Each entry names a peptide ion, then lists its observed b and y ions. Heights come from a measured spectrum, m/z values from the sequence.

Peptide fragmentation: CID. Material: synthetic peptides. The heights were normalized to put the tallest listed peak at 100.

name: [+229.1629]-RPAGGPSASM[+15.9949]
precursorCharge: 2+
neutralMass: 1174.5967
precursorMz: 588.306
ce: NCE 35
m/z (Th),Int.,Ion
166.0532,1,y1
253.0853,11,y2
324.1224,2,y3
334.7057,2,b5^2+
383.2321,4,b6^2+
386.2713,34,b1
411.1544,2,y4
426.7481,18,b7^2+
462.2667,37,b8^2+
483.3241,6,b2
505.7827,100,b9^2+
508.2072,10,y5
554.3612,10,b3
565.2286,20,y6
611.3827,9,b4
622.2501,4,y7
668.4041,13,b5
693.2872,1,y8
765.4569,2,b6
790.3400,38,y9
852.4889,8,b7
923.5260,22,b8
1010.5580,18,b9

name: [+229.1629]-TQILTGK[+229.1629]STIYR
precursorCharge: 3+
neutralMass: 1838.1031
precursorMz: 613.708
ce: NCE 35
m/z (Th),Int.,Ion
175.1190,5,y1
331.2179,11,b1
338.1823,4,y2
451.2664,7,y3
459.2765,25,b2
498.8056,3,y6^2+
527.3163,14,y7^2+
552.3140,5,y4
572.3605,33,b3
577.8402,25,y8^2+
600.8895,28,b7^2+
634.3822,30,y9^2+
639.3461,7,y5
644.4055,18,b8^2+
685.4446,33,b4
690.9243,28,y10^2+
694.9293,68,b9^2+
751.4713,74,b10^2+
754.9536,48,y11^2+
786.4922,7,b5
833.0030,100,b11^2+
843.5137,74,b6
996.6039,2,y6
1053.6254,4,y7
1154.6731,6,y8
1267.7572,3,y9
1508.8998,2,y11

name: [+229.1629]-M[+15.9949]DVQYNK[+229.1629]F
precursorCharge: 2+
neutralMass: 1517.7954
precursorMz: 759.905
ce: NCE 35
m/z (Th),Int.,Ion
377.2056,7,b1
464.7581,1,y5^2+
492.2325,36,b2
523.3442,15,y2
571.8058,1,y7^2+
591.3010,18,b3
637.3871,25,y3
677.3655,69,b7^2+
719.3596,64,b4
800.4504,31,y4
882.4229,10,b5
928.5090,39,y5
996.4658,7,b6
1027.5774,100,y6
1142.6044,24,y7

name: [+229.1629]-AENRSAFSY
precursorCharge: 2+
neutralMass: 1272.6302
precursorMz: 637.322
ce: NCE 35
m/z (Th),Int.,Ion
182.0812,4,y1
269.1132,20,y2
301.2073,17,b1
350.7006,31,b4^2+
365.6796,4,y6^2+
394.2166,23,b5^2+
416.1816,18,y3
430.2499,58,b2
487.2187,1,y4
503.2694,51,b7^2+
544.2928,13,b3
546.7854,100,b8^2+
574.2507,1,y5
700.3940,7,b4
730.3519,10,y6
787.4260,3,b5
844.3948,41,y7
858.4631,10,b6
973.4374,20,y8
1005.5315,14,b7
1092.5636,3,b8

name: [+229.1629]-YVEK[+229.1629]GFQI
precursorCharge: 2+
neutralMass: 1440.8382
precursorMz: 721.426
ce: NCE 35
m/z (Th),Int.,Ion
393.2336,11,b1
464.2504,1,y4
475.7791,5,y6^2+
489.8049,10,b4^2+
492.3019,8,b2
518.3156,7,b5^2+
591.8498,39,b6^2+
621.3445,19,b3
655.8791,100,b7^2+
821.5082,14,y5
950.5508,11,y6
978.6024,1,b4
1035.6239,1,b5
1049.6193,13,y7
1182.6923,4,b6

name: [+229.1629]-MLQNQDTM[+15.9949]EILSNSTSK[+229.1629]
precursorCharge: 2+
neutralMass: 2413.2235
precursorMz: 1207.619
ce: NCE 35
m/z (Th),Int.,Ion
463.3078,10,y2
474.2948,10,b2
564.3555,10,y3
602.3533,20,b3
651.3875,20,y4
716.3962,20,b4
765.4304,20,y5
844.4548,20,b5
852.4624,70,y6
959.4818,100,b6
965.5465,60,y7
1060.5294,20,b7
1078.6306,30,y8
1336.6074,20,b9
1449.6915,20,b10
1455.7562,30,y11
1562.7756,10,b11

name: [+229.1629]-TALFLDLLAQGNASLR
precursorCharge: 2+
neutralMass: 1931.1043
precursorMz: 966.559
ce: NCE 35
m/z (Th),Int.,Ion
288.2030,5,y2
331.2179,5,b1
375.2350,5,y3
402.2550,16,b2
446.2722,16,y4
515.3391,24,b3
521.8038,2,y10^2+
560.3151,11,y5
579.3173,1,y11^2+
617.3365,24,y6
635.8593,1,y12^2+
662.4075,30,b4
709.3936,2,y13^2+
745.3951,9,y7
765.9355,2,y14^2+
775.4915,22,b5
816.4323,11,y8
890.5185,100,b6
929.5163,1,y9
1003.6025,30,b7
1042.6003,15,y10
1116.6866,12,b8
1157.6273,12,y11
1187.7238,12,b9
1270.7114,2,y12
1315.7823,5,b10
1372.8037,1,b11
1417.7798,7,y13
1530.8639,7,y14
1557.8838,4,b13
1601.9010,7,y15
1644.9159,2,b14
1757.9999,1,b15

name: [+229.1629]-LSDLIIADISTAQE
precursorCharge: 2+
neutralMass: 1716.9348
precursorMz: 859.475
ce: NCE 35
m/z (Th),Int.,Ion
276.1190,16,y2
343.2543,6,b1
347.1561,10,y3
448.2038,10,y4
535.2358,39,y5
648.3199,16,y6
658.3973,16,b4
763.3469,42,y7
771.4814,81,b5
834.3840,45,y8
884.5654,61,b6
947.4680,39,y9
955.6025,55,b7
1060.5521,10,y10
1070.6295,42,b8
1183.7135,100,b9
1270.7456,29,b10
1371.7932,23,b11
1375.6951,3,y13
1442.8303,65,b12

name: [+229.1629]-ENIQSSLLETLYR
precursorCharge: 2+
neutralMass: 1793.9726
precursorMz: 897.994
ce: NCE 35
m/z (Th),Int.,Ion
338.1823,10,y2
359.2128,46,b1
451.2664,10,y3
473.2557,86,b2
541.2980,4,y9^2+
552.3140,100,y4
586.3398,60,b3
605.3273,4,y10^2+
681.3566,26,y5
714.3984,86,b4
718.8908,1,y12^2+
794.4407,24,y6
801.4304,33,b5
888.4624,61,b6
907.5247,10,y7
994.5568,41,y8
1001.5465,66,b7
1081.5887,79,y9
1114.6306,53,b8
1209.6473,77,y10
1243.6731,80,b9
1322.7314,29,y11
1344.7208,17,b10
1436.7744,51,y12
1457.8049,9,b11
1620.8682,16,b12

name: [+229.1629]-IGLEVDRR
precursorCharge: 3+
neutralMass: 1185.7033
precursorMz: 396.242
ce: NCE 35
m/z (Th),Int.,Ion
166.1137,43,y2^2+
175.1190,18,y1
223.6271,65,y3^2+
273.1613,100,y4^2+
331.2201,5,y2
337.6826,2,y5^2+
343.2543,3,b1
400.2757,6,b2
422.7354,2,y7^2+
446.2470,10,y3
506.8031,15,b7^2+
513.3598,19,b3
545.3154,2,y4
642.4024,60,b4
741.4708,14,b5
856.4977,13,b6

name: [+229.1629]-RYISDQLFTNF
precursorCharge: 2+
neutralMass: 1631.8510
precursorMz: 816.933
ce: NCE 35
m/z (Th),Int.,Ion
280.1292,3,y2
381.1768,2,y3
386.2713,2,b1
432.7425,20,b5^2+
496.7718,9,b6^2+
528.2453,3,y4
549.3347,2,b2
553.3138,17,b7^2+
626.8480,26,b8^2+
641.3293,1,y5
662.4187,6,b3
677.3718,12,b9^2+
734.3933,100,b10^2+
749.4507,2,b4
769.3879,9,y6
864.4777,62,b5
992.5363,7,b6
1105.6204,13,b7
1252.6887,14,b8
1353.7365,4,b9